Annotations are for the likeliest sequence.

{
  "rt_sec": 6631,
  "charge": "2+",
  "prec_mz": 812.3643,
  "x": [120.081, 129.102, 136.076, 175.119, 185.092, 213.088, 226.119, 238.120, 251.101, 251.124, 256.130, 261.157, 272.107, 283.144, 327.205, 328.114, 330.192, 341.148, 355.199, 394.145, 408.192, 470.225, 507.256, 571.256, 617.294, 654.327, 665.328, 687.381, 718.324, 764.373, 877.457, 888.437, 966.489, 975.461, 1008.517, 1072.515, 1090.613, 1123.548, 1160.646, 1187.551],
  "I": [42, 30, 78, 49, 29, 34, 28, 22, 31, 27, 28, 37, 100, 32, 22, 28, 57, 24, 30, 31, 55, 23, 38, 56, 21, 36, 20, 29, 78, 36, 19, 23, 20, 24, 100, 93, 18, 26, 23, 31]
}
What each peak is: 261.16 is y2, 408.19 is y3, 571.26 is y4, 718.32 is y5, 888.44 is y7, 975.46 is y8, 1072.52 is y9, 1187.55 is y10, 129.10 is y1-H2O, 507.26 is y4-CH4SO, 654.33 is y5-CH4SO, 1008.52 is y9-CH4SO, 1123.55 is y10-CH4SO, 272.11 is b3-H2O, 185.09 is int. PS, 213.09 is int. DP, 238.12 is int. PSA-H2O, 256.13 is int. PSA, 355.20 is int. PSAV, 394.15 is int. MFD, 665.33 is int. PSAVFY, 120.08 is Imm-F, 136.08 is Imm-Y
Proposed peptide: GTMFDPSAVFYM[+15.9949]NK (confidence 99%)
Modifications: oxidation on M12; Molecular formula: C73H106N16O22S2; Calculated monoisotopic mass: 1622.7109 Da; Precursor error: +1.9 ppm; Intensity explained: 68%; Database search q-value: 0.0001; Protein's organism: Mycobacterium tuberculosis; Observed mass: 1622.714 Da; Residues the ladder does not order: G1-F4, A8-V9, N13-K14

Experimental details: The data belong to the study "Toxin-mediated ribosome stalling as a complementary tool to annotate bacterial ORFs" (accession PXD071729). organism=Mycobacterium tuberculosis H37Rv. Peptides were produced with trypsin as the protease. Measurements were performed with Orbitrap Eclipse as the instrument.